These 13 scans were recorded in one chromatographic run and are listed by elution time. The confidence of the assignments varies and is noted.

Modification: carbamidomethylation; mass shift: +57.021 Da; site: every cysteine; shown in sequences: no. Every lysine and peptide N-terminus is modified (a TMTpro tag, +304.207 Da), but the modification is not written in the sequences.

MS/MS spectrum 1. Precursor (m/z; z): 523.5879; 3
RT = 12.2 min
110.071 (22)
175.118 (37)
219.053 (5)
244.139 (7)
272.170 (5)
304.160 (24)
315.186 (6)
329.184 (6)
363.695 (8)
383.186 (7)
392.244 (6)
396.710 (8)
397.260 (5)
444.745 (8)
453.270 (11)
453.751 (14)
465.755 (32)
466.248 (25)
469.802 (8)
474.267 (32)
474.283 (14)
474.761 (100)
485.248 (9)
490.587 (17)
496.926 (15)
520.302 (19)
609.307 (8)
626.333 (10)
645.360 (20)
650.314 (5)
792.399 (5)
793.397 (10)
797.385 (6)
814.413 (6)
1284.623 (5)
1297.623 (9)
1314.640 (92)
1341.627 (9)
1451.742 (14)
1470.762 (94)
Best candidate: SQHS[Phospho]TPSRER (60%); else SQHSTPS[Phospho]RER (25%); else SQHST[Phospho]PSRER (10%)
Annotation (first sequence): 110.071 is imm. H; 175.118 is y1; 304.160 is y2; 329.184 is b3++; 363.695 is b4-H3PO4++; 392.244 is b1; 520.302 is b2; 626.333 is y5-H2O; 814.413 is y7-H3PO4

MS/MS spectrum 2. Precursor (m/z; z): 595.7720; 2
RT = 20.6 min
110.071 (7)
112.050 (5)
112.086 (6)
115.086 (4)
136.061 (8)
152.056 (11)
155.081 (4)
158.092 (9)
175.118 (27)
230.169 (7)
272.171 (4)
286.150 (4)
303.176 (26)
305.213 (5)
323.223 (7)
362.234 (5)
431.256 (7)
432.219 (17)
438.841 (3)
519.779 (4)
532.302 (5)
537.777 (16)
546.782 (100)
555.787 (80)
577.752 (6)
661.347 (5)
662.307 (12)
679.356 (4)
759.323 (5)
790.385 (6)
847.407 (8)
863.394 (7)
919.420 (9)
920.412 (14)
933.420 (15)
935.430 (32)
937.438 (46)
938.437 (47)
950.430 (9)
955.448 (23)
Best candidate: GS[Phospho]TEEGAR (99%)
Share of listed intensity explained: 40% | Order not fixed by the main ion series: T3-E4, G6-A7
Annotation: 112.086 is imm. R-NH3; 158.092 is y1-NH3; 175.118 is y1; 286.150 is y3-NH3; 303.176 is y3; 305.213 is whole tag; 362.234 is b1; 431.256 is b2-H3PO4; 432.219 is y4; 532.302 is b3-H3PO4; 546.782 is prec-H3PO4++; 661.347 is b4-H3PO4; 662.307 is y6; 759.323 is b4; 790.385 is b5-H3PO4; 847.407 is b6-H3PO4

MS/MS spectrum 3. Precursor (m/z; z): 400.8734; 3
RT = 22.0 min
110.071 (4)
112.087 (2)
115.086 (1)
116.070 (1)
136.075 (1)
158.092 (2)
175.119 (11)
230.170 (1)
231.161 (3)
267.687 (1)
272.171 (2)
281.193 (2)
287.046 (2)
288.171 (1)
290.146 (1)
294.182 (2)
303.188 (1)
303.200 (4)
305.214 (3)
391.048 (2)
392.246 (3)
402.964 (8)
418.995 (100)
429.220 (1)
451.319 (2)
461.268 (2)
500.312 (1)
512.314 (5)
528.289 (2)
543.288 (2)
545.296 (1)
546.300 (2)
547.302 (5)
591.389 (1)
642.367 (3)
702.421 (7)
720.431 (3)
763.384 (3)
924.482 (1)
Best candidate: SS[Phospho]PVRDR (85%)
Share of listed intensity explained: 15% | Order not fixed by the main ion series: P3-R5
Annotation: 112.087 is imm. R-NH3; 158.092 is y1-NH3; 175.119 is y1; 290.146 is y2; 305.214 is whole tag; 392.246 is b1; 429.220 is y3-NH3; 461.268 is b2-H3PO4; 528.289 is y4-NH3; 642.367 is y5

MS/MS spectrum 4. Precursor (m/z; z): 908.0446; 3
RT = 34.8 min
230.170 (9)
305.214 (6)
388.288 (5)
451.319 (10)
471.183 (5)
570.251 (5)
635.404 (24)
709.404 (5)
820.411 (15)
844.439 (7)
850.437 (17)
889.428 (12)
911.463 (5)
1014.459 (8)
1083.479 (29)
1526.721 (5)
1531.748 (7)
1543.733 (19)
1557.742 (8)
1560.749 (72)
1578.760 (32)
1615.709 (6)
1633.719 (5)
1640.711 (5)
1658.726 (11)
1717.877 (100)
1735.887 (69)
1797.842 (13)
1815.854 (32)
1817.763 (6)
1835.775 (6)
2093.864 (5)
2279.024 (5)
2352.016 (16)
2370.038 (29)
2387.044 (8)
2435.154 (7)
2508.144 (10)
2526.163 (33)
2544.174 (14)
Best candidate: DREDS[Phospho]PERCS[Phospho]DSDEEK (75%); else DREDS[Phospho]PERCSDS[Phospho]DEEK (15%)
Annotation (first sequence): 305.214 is whole tag; 451.319 is y1; 709.404 is y3; 820.411 is b4; 889.428 is b5-H3PO4; 911.463 is y5

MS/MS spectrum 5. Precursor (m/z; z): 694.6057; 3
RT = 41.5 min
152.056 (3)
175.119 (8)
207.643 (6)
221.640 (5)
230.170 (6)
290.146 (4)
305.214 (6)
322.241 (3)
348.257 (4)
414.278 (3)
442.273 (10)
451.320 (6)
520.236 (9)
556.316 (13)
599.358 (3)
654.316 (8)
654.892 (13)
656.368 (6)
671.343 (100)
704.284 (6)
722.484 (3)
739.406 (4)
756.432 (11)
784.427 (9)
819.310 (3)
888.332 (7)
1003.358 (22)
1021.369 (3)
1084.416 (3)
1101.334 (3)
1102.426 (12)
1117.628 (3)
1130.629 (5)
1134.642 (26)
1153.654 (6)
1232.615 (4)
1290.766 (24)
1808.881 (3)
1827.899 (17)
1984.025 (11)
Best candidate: HNDIVDS[Phospho]DS[Phospho]DTEDR (98%)
Share of listed intensity explained: 49% | Order not fixed by the main ion series: V5-D10, T11-E12
Annotation: 175.119 is y1; 221.640 is b1++; 290.146 is y2; 305.214 is whole tag; 414.278 is a1; 442.273 is b1; 520.236 is y4; 556.316 is b2; 654.316 is b3-NH3; 671.343 is b3; 704.284 is y6-H3PO4; 756.432 is a4; 784.427 is b4; 819.310 is y7-H3PO4; 1101.334 is y9-H3PO4

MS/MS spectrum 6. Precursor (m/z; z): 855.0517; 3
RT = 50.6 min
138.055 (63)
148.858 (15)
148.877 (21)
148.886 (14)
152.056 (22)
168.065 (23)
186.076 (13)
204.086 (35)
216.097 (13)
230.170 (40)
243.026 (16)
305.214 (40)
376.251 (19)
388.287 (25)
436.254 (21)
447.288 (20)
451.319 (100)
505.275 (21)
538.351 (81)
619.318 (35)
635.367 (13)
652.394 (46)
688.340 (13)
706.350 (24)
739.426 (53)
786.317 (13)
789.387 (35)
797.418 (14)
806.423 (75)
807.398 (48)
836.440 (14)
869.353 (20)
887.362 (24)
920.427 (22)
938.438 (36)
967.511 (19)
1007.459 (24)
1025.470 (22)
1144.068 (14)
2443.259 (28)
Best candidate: MS[Phospho]GGSTMSSGGGNTNNSNSK (99%)
Share of listed intensity explained: 52% | Order not fixed by the main ion series: S2-T14
Annotation: 216.097 is internal-NT; 305.214 is whole tag; 436.254 is b1; 451.319 is y1; 505.275 is b2-H3PO4; 538.351 is y2; 619.318 is b4-H3PO4; 635.367 is y3-NH3; 652.394 is y3; 706.350 is b5-H3PO4; 739.426 is y4; 786.317 is b5-H2O; 807.398 is b6-H3PO4; 836.440 is y5-NH3; 887.362 is b6-H2O; 938.438 is b7-H3PO4; 967.511 is y6; 1025.470 is b8-H3PO4

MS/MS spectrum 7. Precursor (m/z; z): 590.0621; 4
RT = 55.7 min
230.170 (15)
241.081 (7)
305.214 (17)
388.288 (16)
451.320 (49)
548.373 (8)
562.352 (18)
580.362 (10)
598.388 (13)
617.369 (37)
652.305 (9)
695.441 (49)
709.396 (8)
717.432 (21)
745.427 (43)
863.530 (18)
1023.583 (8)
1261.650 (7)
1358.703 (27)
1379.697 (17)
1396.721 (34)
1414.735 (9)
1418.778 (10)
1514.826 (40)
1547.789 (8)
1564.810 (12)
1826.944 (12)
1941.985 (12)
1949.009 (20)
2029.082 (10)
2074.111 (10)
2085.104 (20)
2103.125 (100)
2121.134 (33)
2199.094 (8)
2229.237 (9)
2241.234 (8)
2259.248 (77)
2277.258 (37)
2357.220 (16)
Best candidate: RSS[Phospho]QPPADRDPAPFK (65%); else RS[Phospho]SQPPADRDPAPFK (35%)
Annotation (first sequence): 305.214 is whole tag; 451.320 is y1; 598.388 is y2; 617.369 is b3-H3PO4; 652.305 is internal-PPADRD; 695.441 is y3; 709.396 is y10++; 745.427 is b4-H3PO4; 863.530 is y5; 1396.721 is b10-H3PO4; 1514.826 is y11; 1564.810 is b12-H3PO4; 2357.220 is prec

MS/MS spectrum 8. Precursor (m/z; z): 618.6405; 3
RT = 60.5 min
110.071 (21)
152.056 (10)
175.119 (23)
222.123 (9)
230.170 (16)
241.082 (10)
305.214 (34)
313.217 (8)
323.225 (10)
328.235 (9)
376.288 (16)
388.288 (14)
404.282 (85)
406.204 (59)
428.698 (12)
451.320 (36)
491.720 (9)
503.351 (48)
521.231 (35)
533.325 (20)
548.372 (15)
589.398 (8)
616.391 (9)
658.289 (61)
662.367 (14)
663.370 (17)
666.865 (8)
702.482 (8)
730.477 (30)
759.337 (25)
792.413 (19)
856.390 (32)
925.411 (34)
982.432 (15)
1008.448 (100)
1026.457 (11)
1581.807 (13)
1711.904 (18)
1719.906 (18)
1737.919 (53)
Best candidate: VVNITS[Phospho]PTHDGSSR (95%)
Share of listed intensity explained: 56% | Order not fixed by the main ion series: N3-I4, T5-S6, G11-S13
Annotation: 110.071 is imm. H; 175.119 is y1; 305.214 is whole tag; 376.288 is a1; 404.282 is b1; 406.204 is y4; 428.698 is y8++; 503.351 is b2; 521.231 is y5; 589.398 is a3; 658.289 is y6; 702.482 is a4; 730.477 is b4; 759.337 is y7; 856.390 is y8; 925.411 is y9-H3PO4; 1026.457 is y10-H3PO4; 1581.807 is b13-H3PO4

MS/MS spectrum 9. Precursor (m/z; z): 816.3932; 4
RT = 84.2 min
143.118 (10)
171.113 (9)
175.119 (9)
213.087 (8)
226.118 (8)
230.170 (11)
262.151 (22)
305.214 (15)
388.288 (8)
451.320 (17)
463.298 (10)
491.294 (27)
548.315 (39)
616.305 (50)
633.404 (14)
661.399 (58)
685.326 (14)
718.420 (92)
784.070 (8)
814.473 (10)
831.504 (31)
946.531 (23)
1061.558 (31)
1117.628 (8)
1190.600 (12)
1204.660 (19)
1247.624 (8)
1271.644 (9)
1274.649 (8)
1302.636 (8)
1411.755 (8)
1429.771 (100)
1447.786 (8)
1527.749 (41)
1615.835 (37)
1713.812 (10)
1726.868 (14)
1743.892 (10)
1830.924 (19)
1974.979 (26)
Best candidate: WGLGLDDEGSSQGEPQSKS[Phospho]PQESR (98%)
Share of listed intensity explained: 88% | Order not fixed by the main ion series: S10-Q12, G13-E14, P15-Q16, S17-S19, P20-E22
Annotation: 143.118 is internal-GL-CO; 171.113 is internal-GL; 175.119 is y1; 226.118 is internal-PQ; 262.151 is y2; 305.214 is whole tag; 463.298 is a1; 491.294 is b1; 548.315 is b2; 616.305 is y5; 633.404 is a3; 661.399 is b3; 685.326 is y6-H3PO4; 718.420 is b4; 831.504 is b5; 946.531 is b6; 1061.558 is b7; 1117.628 is y7-H3PO4; 1190.600 is b8; 1204.660 is y8-H3PO4; 1247.624 is b9; 1302.636 is y8; 1429.771 is y10-H3PO4; 1527.749 is y10; 1615.835 is y12-H3PO4; 1713.812 is y12; 1743.892 is y13-H3PO4; 1830.924 is y14-H3PO4; 1974.979 is y16-H3PO4

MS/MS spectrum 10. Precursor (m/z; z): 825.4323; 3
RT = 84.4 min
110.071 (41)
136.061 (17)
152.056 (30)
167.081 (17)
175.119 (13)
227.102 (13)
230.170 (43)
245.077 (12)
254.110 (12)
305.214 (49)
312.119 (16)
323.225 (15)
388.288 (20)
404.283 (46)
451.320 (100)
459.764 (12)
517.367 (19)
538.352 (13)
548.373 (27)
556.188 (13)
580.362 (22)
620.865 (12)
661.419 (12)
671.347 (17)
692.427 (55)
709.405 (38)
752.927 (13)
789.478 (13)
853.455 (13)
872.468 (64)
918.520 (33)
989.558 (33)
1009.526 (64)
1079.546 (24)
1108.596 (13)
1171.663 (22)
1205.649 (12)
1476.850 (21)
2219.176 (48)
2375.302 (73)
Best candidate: VLGSQEALS[Phospho]PVHYEEK (99%)
Share of listed intensity explained: 52% | Order not fixed by the main ion series: G3-S4, L8-S9
Annotation: 110.071 is imm. H; 305.214 is whole tag; 404.283 is b1; 451.320 is y1; 517.367 is b2; 580.362 is y2; 661.419 is b4; 709.405 is y3; 752.927 is b12-H3PO4++; 789.478 is b5; 872.468 is y4; 918.520 is b6; 989.558 is b7; 1009.526 is y5; 1108.596 is y6; 1171.663 is b9-H3PO4; 1205.649 is y7

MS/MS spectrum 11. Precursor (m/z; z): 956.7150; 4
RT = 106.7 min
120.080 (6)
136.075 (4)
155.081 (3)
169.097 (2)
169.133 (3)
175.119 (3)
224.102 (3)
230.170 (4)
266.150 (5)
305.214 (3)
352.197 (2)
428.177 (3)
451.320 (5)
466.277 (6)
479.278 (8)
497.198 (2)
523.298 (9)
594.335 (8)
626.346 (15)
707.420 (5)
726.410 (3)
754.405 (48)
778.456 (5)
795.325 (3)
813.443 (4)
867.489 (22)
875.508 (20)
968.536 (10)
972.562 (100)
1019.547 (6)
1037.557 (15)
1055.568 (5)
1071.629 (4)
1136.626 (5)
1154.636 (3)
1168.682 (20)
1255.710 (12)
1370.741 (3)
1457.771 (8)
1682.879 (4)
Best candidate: SSFQITSVTTDYEGPGS[Phospho]PGASDSPVPPALAGPPPR (60%); else SSFQITSVT[Phospho]TDYEGPGSPGASDSPVPPALAGPPPR (15%); else SSFQITSVTT[Phospho]DYEGPGSPGASDSPVPPALAGPPPR (15%); else SSFQITSVTTDY[Phospho]EGPGSPGASDSPVPPALAGPPPR (5%)
Annotation (first sequence): 120.080 is imm. F; 136.075 is imm. Y; 155.081 is internal-GP; 169.097 is internal-PA; 175.119 is y1; 266.150 is internal-PPA; 305.214 is whole tag; 352.197 is y3-NH3; 428.177 is internal-PGASD; 466.277 is y4; 479.278 is b2; 523.298 is y5; 594.335 is y6; 626.346 is b3; 707.420 is y7; 726.410 is a4; 754.405 is b4; 778.456 is y8; 867.489 is b5; 875.508 is y9; 968.536 is b6; 972.562 is y10; 1037.557 is b7-H2O; 1055.568 is b7; 1071.629 is y11; 1136.626 is b8-H2O; 1154.636 is b8; 1168.682 is y12; 1370.741 is y14; 1457.771 is y15; 1682.879 is y18

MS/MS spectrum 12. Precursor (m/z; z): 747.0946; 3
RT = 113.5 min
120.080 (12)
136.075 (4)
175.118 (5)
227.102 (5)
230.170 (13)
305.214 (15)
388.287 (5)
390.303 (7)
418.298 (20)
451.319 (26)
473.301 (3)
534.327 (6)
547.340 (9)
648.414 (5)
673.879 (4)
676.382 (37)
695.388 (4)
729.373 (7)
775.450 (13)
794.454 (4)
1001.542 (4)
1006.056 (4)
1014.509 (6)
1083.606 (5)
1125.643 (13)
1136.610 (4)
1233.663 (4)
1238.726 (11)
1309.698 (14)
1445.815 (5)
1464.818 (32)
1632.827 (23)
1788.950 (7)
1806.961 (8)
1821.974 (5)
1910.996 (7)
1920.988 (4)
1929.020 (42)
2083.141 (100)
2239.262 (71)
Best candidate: LEEVLAIRT[Phospho]IHEK (90%)
Share of listed intensity explained: 42% | Order not fixed by the main ion series: L5-E12
Annotation: 305.214 is whole tag; 390.303 is a1; 418.298 is b1; 451.319 is y1; 547.340 is b2; 676.382 is b3; 775.450 is b4; 1464.818 is y9; 1788.950 is b12; 1821.974 is y12; 2239.262 is prec

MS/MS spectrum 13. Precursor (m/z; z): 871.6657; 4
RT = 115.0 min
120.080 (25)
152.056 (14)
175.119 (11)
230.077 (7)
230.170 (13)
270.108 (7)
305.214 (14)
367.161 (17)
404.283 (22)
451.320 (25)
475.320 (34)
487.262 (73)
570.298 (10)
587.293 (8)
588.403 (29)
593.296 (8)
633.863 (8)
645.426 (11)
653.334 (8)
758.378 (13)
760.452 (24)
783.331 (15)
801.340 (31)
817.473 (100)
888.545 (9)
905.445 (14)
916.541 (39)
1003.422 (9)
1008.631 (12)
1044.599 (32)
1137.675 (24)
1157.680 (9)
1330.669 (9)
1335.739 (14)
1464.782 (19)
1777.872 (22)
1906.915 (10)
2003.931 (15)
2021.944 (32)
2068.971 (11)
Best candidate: VALGDGVQLPPGDYSTT[Phospho]PGGTLFSTT[Phospho]PGGTR (55%); else VALGDGVQLPPGDYS[Phospho]TTPGGTLFSTT[Phospho]PGGTR (20%); else VALGDGVQLPPGDYST[Phospho]TPGGTLFSTT[Phospho]PGGTR (10%); else VALGDGVQLPPGDY[Phospho]STTPGGTLFSTT[Phospho]PGGTR (5%)
Annotation (first sequence): 120.080 is imm. F; 175.119 is y1; 230.077 is internal-GDG; 270.108 is internal-PGD; 305.214 is whole tag; 367.161 is internal-PPGD; 404.283 is b1; 475.320 is b2; 487.262 is y5; 570.298 is y6-H3PO4; 588.403 is b3; 645.426 is b4; 758.378 is y8-H3PO4; 760.452 is b5; 817.473 is b6; 888.545 is a7; 905.445 is y9-H3PO4; 916.541 is b7; 1003.422 is y9; 1044.599 is b8; 1157.680 is b9; 1330.669 is y14-H3PO4

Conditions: The sample comes from Mus musculus. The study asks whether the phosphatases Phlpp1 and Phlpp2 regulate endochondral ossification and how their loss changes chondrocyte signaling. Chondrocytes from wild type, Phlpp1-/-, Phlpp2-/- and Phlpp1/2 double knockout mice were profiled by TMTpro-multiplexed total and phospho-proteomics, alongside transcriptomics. Experimental condition: material: chondrocytes; extract: phosphopeptide enriched (Fe-NTA); fraction: 09. The digesting enzyme was trypsin. Acquisition was done on Orbitrap Fusion Lumos.